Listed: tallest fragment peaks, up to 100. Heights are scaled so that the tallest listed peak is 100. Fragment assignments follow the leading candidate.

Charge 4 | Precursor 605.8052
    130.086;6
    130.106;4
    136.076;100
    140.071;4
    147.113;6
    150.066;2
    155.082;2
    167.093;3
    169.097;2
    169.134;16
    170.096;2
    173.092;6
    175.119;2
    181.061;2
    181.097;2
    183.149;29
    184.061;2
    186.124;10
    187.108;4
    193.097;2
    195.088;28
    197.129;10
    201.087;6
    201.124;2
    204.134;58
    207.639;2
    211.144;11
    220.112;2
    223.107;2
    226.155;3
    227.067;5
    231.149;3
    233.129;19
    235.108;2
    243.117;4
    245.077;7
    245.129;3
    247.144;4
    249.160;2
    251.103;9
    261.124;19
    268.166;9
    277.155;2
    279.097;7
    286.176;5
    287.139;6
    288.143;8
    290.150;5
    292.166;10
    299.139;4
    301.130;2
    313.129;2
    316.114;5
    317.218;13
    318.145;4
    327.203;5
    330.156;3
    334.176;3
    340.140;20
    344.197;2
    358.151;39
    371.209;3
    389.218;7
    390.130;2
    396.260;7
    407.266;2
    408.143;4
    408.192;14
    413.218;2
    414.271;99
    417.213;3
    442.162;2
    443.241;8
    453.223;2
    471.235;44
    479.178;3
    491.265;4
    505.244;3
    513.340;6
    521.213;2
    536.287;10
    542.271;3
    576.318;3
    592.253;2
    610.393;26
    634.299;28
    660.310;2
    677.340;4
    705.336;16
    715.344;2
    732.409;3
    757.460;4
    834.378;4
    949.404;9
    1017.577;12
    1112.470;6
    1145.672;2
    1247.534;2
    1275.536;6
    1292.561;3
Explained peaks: none
Assignment: unassigned

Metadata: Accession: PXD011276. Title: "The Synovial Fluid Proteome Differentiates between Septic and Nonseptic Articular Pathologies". Species of origin: Equus caballus. Recorded for this sample: material: synovial fluid; health: healthy; collection: post mortem, abattoir; extract: ProteoMiner low-abundance protein enrichment, on-bead tryptic digest. The protease used was trypsin. Measured on Q Exactive.